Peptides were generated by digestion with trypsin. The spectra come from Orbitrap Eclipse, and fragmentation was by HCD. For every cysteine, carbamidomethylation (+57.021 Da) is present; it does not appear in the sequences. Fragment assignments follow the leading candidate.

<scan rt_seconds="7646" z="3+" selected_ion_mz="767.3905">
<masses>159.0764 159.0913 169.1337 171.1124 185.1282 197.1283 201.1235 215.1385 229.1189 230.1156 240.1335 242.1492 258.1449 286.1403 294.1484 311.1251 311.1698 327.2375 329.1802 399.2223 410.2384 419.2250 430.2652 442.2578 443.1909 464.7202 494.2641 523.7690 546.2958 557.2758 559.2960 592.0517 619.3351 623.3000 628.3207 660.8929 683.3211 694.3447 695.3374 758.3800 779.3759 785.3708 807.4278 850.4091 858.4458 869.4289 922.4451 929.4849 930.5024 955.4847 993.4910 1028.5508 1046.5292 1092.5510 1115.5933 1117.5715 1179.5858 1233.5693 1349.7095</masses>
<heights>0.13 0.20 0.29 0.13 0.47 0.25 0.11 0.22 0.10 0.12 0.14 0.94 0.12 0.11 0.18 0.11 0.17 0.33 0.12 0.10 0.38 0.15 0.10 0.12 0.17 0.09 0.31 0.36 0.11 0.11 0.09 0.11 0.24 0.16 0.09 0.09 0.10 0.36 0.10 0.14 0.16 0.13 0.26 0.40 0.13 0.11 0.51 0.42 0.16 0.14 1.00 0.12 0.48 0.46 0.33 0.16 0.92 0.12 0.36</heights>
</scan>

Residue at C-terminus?
Lysine, written K.

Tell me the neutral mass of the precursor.
2299.150 Da, obtained as 3 × (m/z − 1.00728).

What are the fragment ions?
419.2250 [y4] | 619.3351 [y6] | 779.3759 [y7] | 850.4091 [y8] | 1046.5292 [y10] | 523.7690 [y10 2+] | 1117.5715 [y11] | 559.2960 [y11 2+] | 159.0764 [b2] | 230.1156 [b3] | 557.2758 [b6] | 785.3708 [b8] | 955.4847 [b10] | 258.1449 [y5-NH3 2+]

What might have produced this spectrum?
SAAPVMDLLGLDAPVACSIANSK
Probability correct: 0.98
Alternative assignments: none